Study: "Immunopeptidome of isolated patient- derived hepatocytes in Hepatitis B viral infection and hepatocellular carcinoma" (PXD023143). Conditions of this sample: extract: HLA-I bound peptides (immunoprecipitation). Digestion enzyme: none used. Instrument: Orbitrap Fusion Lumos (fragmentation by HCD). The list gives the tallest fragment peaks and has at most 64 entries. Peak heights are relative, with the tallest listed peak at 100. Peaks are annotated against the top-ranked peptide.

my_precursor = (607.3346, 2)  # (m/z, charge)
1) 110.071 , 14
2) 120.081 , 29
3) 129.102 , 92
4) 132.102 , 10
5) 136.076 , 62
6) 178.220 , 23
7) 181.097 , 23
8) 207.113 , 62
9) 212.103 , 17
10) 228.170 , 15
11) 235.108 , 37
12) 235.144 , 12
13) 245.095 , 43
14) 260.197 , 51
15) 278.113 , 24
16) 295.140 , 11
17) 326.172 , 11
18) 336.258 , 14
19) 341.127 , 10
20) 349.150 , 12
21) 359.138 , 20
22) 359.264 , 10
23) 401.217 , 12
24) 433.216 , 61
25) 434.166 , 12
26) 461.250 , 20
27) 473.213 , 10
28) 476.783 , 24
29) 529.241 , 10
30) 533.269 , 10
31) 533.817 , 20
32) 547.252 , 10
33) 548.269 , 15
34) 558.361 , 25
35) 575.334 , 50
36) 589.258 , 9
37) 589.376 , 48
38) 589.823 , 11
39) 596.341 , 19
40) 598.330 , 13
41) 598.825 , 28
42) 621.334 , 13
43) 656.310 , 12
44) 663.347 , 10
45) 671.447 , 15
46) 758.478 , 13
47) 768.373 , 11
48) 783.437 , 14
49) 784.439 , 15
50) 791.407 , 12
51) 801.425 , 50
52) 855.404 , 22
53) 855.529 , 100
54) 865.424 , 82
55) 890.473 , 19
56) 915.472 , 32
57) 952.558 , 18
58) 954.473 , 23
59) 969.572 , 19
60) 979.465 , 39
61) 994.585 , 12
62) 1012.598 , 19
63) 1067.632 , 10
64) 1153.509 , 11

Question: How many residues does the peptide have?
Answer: It contains 11 residues.

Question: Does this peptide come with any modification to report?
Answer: Yes, oxidation on M1.

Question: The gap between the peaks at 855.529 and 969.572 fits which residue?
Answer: The distance between the peaks is 114.043, which fits the residue mass of asparagine (N), 114.043.

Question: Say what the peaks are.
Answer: 132.102 [y1 +I]; 260.197 [y2 +K]; 359.264 [y3 +V]; 558.361 [y5 +AQ]; 671.447 [y6 +L]; 758.478 [y7 +S]; 855.529 [y8 +P]; 969.572 [y9 +N]; 533.817 [y10++ +P]; 245.095 [b2 +M[Oxidation]P]; 359.138 [b3 +N]; 656.310 [b6 +PSL]; 855.404 [b8 +AQ]; 954.473 [b9 +V]; 181.097 [b2-CH4SO]; 295.140 [b3-CH4SO]; 341.127 [b3-H2O]; 663.347 [b7-CH4SO]; 791.407 [b8-CH4SO]; 890.473 [b9-CH4SO]; 533.269 [b10-NH3++]; 575.334 [precursor-CH4SO++]; 598.330 [precursor-H2O++]; 598.825 [precursor-NH3++]; 596.341 [internal PSLAQV]

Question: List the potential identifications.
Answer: M[Oxidation]PNPSLAQVKI (very high)
Probable co-eluting peptide: AYNPM[Oxidation]ARDLF/2 at m/z 607.29, with 235.108 [b2]; 349.150 [b3]; 621.334 [y5]; 768.373 [y6]; 865.424 [y7]; 979.465 [y8]